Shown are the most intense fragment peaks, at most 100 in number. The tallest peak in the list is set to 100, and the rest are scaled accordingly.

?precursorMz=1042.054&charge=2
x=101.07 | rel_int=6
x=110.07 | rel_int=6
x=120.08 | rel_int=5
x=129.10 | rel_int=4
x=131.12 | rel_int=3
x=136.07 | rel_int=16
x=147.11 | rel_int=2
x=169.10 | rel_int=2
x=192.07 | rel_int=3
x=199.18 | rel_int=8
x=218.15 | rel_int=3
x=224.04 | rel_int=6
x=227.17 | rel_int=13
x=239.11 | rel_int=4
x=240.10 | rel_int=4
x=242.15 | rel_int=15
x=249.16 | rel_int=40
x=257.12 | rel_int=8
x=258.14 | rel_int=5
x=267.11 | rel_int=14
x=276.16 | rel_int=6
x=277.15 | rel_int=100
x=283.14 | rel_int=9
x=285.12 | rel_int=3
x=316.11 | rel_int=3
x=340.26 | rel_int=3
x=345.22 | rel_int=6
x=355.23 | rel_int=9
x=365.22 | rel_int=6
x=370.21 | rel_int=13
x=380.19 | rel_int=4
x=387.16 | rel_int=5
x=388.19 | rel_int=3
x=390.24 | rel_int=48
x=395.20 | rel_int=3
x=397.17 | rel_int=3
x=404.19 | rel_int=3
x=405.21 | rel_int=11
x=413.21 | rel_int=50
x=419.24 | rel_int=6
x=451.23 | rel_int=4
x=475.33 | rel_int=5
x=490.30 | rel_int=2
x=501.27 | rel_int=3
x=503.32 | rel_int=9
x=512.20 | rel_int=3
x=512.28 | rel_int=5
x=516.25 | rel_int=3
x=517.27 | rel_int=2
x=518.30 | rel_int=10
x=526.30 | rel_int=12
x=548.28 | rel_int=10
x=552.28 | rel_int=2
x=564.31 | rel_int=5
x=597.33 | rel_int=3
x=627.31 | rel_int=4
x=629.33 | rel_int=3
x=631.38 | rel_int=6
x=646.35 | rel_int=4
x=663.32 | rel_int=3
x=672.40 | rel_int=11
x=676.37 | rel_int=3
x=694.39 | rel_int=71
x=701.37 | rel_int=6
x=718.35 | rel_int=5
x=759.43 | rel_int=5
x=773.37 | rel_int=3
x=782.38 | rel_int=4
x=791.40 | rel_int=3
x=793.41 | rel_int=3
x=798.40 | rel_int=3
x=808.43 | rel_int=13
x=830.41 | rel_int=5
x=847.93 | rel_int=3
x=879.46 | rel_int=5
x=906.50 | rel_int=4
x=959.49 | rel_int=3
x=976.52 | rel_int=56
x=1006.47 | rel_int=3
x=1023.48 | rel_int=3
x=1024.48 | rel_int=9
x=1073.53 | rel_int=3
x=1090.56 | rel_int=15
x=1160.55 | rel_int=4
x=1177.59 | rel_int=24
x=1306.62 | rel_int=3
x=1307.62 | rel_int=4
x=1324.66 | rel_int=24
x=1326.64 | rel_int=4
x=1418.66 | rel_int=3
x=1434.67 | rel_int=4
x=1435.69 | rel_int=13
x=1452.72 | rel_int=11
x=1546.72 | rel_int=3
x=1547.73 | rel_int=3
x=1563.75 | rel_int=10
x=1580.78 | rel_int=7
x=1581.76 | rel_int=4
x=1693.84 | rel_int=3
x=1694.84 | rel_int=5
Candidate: YLILQQFSNPANPAIHEK, probability 0.99
Chemical formula: C96H147N25O27
Calculated monoisotopic mass: 2082.0898 Da
Cleavages seen: 16 of 17
Observed mass: 2082.093 Da
Stretches of unproven order: Y1-L2
Explained peaks:
147.11: y1 +K
276.16: y2 +E
413.21: y3 +H
526.30: y4 +I
597.33: y5 +A
694.39: y6 +P
808.43: y7 +N
879.46: y8 +A
976.52: y9 +P
1090.56: y10 +N
1177.59: y11 +S
1324.66: y12 +F
1452.72: y13 +Q
1580.78: y14 +Q
1693.84: y15 +L
277.15: b2 +YL
390.24: b3 +I
503.32: b4 +L
631.38: b5 +Q
759.43: b6 +Q
906.50: b7 +F
129.10: y1-18
258.14: y2-18
395.20: y3-18
676.37: y6-18
791.40: y7-17
959.49: y9-17
1073.53: y10-17
1160.55: y11-17
1307.62: y12-17
1435.69: y13-17
718.35: y13-17(2+)
1563.75: y14-17
782.38: y14-17(2+)
249.16: a2
475.33: a4
169.10: PA internal
199.18: LI-28 internal
227.17: LI internal
239.11: HE-28 internal
242.15: LQ internal
257.12: QQ internal
267.11: HE internal
283.14: NPA internal
340.26: LIL internal
355.23: ILQ internal
370.21: LQQ internal
380.19: IHE internal
404.19: QQF internal
419.24: PAIH internal
451.23: AIHE internal
517.27: LQQF internal
548.28: PAIHE internal
564.31: PANPAI internal
101.07: imm Q
110.07: imm H
120.08: imm F
136.07: imm Y
1694.84: y15 M+1

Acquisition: The protease here was trypsin. The data come from Q Exactive HF.